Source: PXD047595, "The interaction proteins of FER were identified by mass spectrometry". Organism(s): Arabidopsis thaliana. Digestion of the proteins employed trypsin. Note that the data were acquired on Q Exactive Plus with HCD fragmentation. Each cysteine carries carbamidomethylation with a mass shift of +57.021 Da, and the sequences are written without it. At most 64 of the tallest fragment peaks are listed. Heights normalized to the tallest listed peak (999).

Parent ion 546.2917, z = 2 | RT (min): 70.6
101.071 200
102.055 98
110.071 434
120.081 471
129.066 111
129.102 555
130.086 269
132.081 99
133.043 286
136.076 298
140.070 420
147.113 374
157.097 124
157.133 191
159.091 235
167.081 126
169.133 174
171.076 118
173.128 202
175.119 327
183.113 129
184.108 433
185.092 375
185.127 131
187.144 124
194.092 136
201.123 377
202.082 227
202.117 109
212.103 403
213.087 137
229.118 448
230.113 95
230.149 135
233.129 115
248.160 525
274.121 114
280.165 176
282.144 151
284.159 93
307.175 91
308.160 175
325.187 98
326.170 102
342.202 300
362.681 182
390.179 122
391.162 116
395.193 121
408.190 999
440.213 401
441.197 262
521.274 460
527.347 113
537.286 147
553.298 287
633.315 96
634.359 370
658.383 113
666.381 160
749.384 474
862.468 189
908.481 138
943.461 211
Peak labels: a(1) (101.07); y(1)-H2O (129.10); y(1)-NH3 (130.09); Imm-C(cam) (133.04); y(1) (147.11); int(LD-CO) (201.12); a(2) (202.12); b(2)-H2O (212.10); b(2)-NH3 (213.09); int(LD) (229.12); b(2) (230.11); y(2)-H2O (230.15); y(2) (248.16); int(LC) (274.12); b(3)-H2O (325.19); b(3)-NH3 (326.17); int(LDL) (342.20); y(3)-H2O (390.18); y(3)-NH3 (391.16); y(3) (408.19); b(4)-H2O (440.21); b(4)-NH3 (441.20); y(4) (521.27); p-H2O++ (537.29); b(5)-H2O (553.30); y(5) (634.36); b(6)-H2O (666.38); y(6) (749.38); y(7) (862.47)
Rank 1: QTLDLLCTK [0.99]
PTMs: only the fixed ones
Explained intensity: 56%
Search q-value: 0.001
Measured neutral mass: 1090.569 Da
Peptide ends: one end was not made by the enzyme
Order not shown by the fragments: Q1-T2